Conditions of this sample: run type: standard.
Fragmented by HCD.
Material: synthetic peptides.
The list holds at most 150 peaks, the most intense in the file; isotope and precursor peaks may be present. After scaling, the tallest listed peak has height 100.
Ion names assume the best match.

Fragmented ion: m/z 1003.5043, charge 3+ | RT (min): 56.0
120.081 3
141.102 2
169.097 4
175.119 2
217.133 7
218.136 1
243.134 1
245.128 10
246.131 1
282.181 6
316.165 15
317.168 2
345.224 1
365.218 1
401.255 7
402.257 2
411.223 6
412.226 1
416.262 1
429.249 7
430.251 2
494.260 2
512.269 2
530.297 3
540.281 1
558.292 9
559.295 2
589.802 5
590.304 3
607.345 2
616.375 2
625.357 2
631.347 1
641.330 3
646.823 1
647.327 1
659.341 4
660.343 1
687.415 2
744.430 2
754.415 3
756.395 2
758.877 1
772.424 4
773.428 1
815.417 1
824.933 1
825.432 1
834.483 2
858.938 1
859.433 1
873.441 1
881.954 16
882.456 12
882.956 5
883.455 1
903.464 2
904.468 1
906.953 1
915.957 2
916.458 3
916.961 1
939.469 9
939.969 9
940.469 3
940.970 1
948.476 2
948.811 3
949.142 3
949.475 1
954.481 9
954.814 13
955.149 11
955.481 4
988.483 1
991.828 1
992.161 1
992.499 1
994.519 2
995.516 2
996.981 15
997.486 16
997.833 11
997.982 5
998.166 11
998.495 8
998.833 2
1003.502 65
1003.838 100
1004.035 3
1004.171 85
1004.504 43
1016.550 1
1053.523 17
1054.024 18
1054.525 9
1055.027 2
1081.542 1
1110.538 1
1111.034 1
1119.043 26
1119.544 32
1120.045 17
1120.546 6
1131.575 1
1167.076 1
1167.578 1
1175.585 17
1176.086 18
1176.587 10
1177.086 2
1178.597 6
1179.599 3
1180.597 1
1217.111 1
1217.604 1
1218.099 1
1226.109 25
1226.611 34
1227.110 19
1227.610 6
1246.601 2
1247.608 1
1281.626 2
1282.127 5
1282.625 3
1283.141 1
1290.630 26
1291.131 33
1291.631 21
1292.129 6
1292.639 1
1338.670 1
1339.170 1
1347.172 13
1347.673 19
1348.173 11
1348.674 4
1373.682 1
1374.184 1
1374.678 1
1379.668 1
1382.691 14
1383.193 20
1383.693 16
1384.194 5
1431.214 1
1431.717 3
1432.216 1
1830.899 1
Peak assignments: 175.119: y1, 345.224: y3, 416.262: y4, 616.375: y6, 687.415: y7, 834.483: y8, 994.519: y9, 1081.542: y10, 1178.597: y11, 589.802: y11++, 646.823: y12++, 1379.668: y13, 824.933: y15++, 881.954: y16++, 939.469: y17++, 996.981: y18++, 1053.523: y19++, 1119.043: y20++, 1175.585: y21++, 1226.109: y22++, 1290.630: y23++, 1347.172: y24++, 1382.691: y25++, 1431.214: y26++, 954.481: y26+++, 245.128: b2, 316.165: b3, 429.249: b4, 558.292: b5, 659.341: b6, 772.424: b7, 903.464: b8, 1016.550: b9, 1131.575: b10, 1246.601: b11, 758.877: b13++, 815.417: b14++, 858.938: b15++, 1830.899: b16, 915.957: b16++, 873.441: y16-NH3++, 1167.076: y21-NH3++, 1217.111: y22-H2O++, 1281.626: y23-H2O++, 1282.127: y23-NH3++, 1373.682: y25-H2O++, 540.281: b5-H2O, 641.330: b6-H2O, 754.415: b7-H2O, 906.953: b16-H2O++, 217.133: a2, 401.255: a4, 530.297: a5, 631.347: a6, 744.430: a7, 997.833: parent-NH3+++, 1003.502: parent+++, 141.102: int(PA-CO), 169.097: int(PA), 243.134: int(LE), 282.181: int(PAL), 411.223: int(PALE), 512.269: int(PALET), 625.357: int(PALETL), 120.081: imm F, 218.136: a2 iso1, 246.131: b2 iso1, 317.168: b3 iso1, 402.257: a4 iso1, 412.226: int(PALE) iso1, 430.251: b4 iso1, 559.295: b5 iso1, 590.304: y11++ iso1, 647.327: y12++ iso1, 660.343: b6 iso1, 773.428: b7 iso1, 825.432: y15++ iso1, 859.433: b15++ iso1, 882.456: y16++ iso1, 882.956: y16++ iso2, 883.455: y16++ iso3, 904.468: b8 iso1, 916.458: b16++ iso1, 916.961: b16++ iso2, 939.969: y17++ iso1, 940.469: y17++ iso2, 940.970: y17++ iso3, 954.814: y26+++ iso1, 955.149: y26+++ iso2, 955.481: y26+++ iso3, 995.516: y9 iso1, 997.486: y18++ iso1, 997.982: y18++ iso2, 998.166: parent-NH3+++ iso1, 998.495: parent-NH3+++ iso2, 998.833: parent-NH3+++ iso3, 1003.838: parent+++ iso1, 1004.171: parent+++ iso2, 1004.504: parent+++ iso3, 1054.024: y19++ iso1, 1054.525: y19++ iso2, 1055.027: y19++ iso3, 1119.544: y20++ iso1, 1120.045: y20++ iso2, 1120.546: y20++ iso3, 1167.578: y21-NH3++ iso1, 1176.086: y21++ iso1, 1176.587: y21++ iso2, 1177.086: y21++ iso3, 1179.599: y11 iso1, 1180.597: y11 iso2, 1217.604: y22-H2O++ iso1, 1218.099: y22-H2O++ iso2, 1226.611: y22++ iso1, 1227.110: y22++ iso2, 1227.610: y22++ iso3, 1247.608: b11 iso1, 1282.625: y23-NH3++ iso1, 1291.131: y23++ iso1, 1291.631: y23++ iso2, 1292.129: y23++ iso3, 1347.673: y24++ iso1, 1348.173: y24++ iso2, 1348.674: y24++ iso3, 1374.184: y25-H2O++ iso1, 1374.678: y25-H2O++ iso2, 1383.193: y25++ iso1, 1383.693: y25++ iso2, 1384.194: y25++ iso3, 1431.717: y26++ iso1, 1432.216: y26++ iso2
Proposed peptide: FPALETLMLDDNRLSNPSC(cam)FASLAGLR
How sure: 99%
Other possibilities: none
Mods: carbamidomethylation on C19 | Chemical formula: C131H210N36O41S2 | Monoisotopic mass: 3007.4896 Da | Intensity explained: 97% | Observed mass: 3007.491 Da